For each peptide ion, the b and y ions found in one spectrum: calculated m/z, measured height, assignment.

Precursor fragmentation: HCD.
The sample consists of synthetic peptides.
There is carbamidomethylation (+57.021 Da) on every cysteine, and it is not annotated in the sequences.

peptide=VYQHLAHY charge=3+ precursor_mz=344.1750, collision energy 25
182.081 1400 <y1> | 263.139 200 <b2> | 319.140 1800 <y2> | 320.664 2400 <y5²⁺> | 384.693 1899 <y6²⁺> |
390.177 2099 <y3> | 466.225 9999 <y7²⁺> | 503.261 1800 <y4> | 640.320 6201 <y5> | 768.379 700 <y6>

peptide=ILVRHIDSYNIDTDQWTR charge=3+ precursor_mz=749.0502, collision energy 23
175.119 500 <y1> | 227.175 500 <b2> | 276.167 500 <y2> | 366.748 250 <b6²⁺> | 424.261 1250 <b7²⁺> |
462.246 750 <y3> | 467.777 1500 <b8²⁺> | 517.749 250 <y8²⁺> | 549.309 1500 <b9²⁺> | 574.770 250 <y9²⁺> |
590.305 1000 <y4> | 606.330 9999 <b10²⁺> | 619.404 750 <b5> | 662.872 4250 <b11²⁺> | 705.331 1250 <y5> |
720.386 3000 <b12²⁺> | 732.488 500 <b6> | 770.910 750 <b13²⁺> | 806.379 2749 <y6> | 828.423 1000 <b14²⁺> |
847.515 500 <b7> | 892.452 250 <b15²⁺> | 921.406 7250 <y7> | 934.547 500 <b8> | 985.492 250 <b16²⁺> |
1009.988 1000 <y16²⁺> | 1034.490 2250 <y8> | 1097.610 750 <b9> | 1148.533 1250 <y9> | 1211.653 750 <b10>

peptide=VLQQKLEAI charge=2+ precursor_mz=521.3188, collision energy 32
132.102 9999 <y1> | 203.139 7201 <y2> | 213.160 8700 <b2> | 332.182 400 <y3> | 341.218 2400 <b3> |
355.732 200 <b6²⁺> | 415.243 1999 <y7²⁺> | 420.253 300 <b7²⁺> | 445.266 500 <y4> | 455.771 500 <b8²⁺> |
469.277 1400 <b4> | 471.785 1400 <y8²⁺> | 573.361 5297 <y5> | 597.372 1400 <b5> | 701.419 6000 <y6> |
710.456 2500 <b6> | 829.478 8197 <y7> | 839.499 4299 <b7> | 910.536 2900 <b8> | 942.562 2400 <y8>

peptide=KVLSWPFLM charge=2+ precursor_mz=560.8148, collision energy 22
150.058 8300 <y1> | 263.142 4199 <y2> | 341.255 1899 <b3> | 356.213 1800 <b6²⁺> | 429.747 2700 <b7²⁺> |
486.289 2400 <b8²⁺> | 507.264 4599 <y4> | 614.366 4099 <b5> | 693.343 1899 <y5> | 858.487 9999 <b7> |
971.571 9701 <b8>

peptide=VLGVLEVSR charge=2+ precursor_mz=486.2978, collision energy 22
213.160 3798 <b2> | 262.151 200 <y2> | 270.181 1300 <b3> | 361.219 400 <y3> | 369.250 1300 <b4> |
380.222 100 <y7²⁺> | 436.764 1000 <y8²⁺> | 482.334 400 <b5> | 490.262 1300 <y4> | 603.346 4199 <y5> |
611.376 100 <b6> | 702.414 500 <y6> | 759.436 9999 <y7> | 872.520 800 <y8>

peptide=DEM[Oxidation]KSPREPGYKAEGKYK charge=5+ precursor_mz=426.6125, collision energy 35
147.113 4899 <y1> | 155.592 300 <y2²⁺> | 219.639 600 <y3²⁺> | 245.077 4399 <b2> | 248.150 9398 <y4²⁺> |
310.176 7099 <y2> | 312.671 400 <y5²⁺> | 329.515 900 <y8³⁺> | 330.483 400 <b8³⁺> | 348.190 3701 <y6²⁺> |
380.873 9999 <y10³⁺> | 392.112 900 <b3> | 412.237 3701 <y7²⁺> | 430.700 800 <b7²⁺> | 438.271 500 <y3> |
475.921 400 <y12³⁺> | 493.769 1500 <y8²⁺> | 495.221 3501 <b8²⁺> | 495.293 3000 <y4> | 508.272 3999 <y13³⁺> |
522.280 2600 <y9²⁺> | 537.283 4399 <y14³⁺> | 545.587 300 <b14³⁺> | 570.806 1500 <y10²⁺> | 572.259 1100 <b10²⁺> |
579.981 700 <y15³⁺> | 624.335 2400 <y5> | 653.790 400 <b11²⁺> | 695.372 3601 <y6> | 761.904 300 <y13²⁺> |
805.420 300 <y14²⁺> | 823.467 400 <y7> | 1043.552 100 <y9>

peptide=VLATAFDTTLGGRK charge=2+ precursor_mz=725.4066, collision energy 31
147.113 900 <y1> | 213.160 7997 <b2> | 284.197 3000 <b3> | 360.235 500 <y3> | 366.722 200 <y7²⁺> |
385.245 1300 <b4> | 417.257 2700 <y4> | 424.235 300 <y8²⁺> | 456.282 900 <b5> | 497.769 1600 <y9²⁺> |
530.341 1400 <y5> | 533.288 1600 <y10²⁺> | 583.812 3798 <y11²⁺> | 603.350 100 <b6> | 619.330 5800 <y12²⁺> |
631.389 1800 <y6> | 675.872 2800 <y13²⁺> | 718.377 500 <b7> | 732.436 5497 <y7> | 847.463 6498 <y8> |
994.532 9999 <y9> | 1065.569 6201 <y10> | 1166.616 5297 <y11> | 1237.654 7201 <y12> | 1303.700 100 <b13> |
1350.738 300 <y13>

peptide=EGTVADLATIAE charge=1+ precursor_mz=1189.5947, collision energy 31
219.098 1628 <y2> | 288.119 3488 <b3> | 387.187 4650 <b4> | 458.225 6044 <b5> | 573.251 9301 <b6> |
686.336 9999 <b7> | 757.373 4419 <b8> | 858.420 3488 <b9>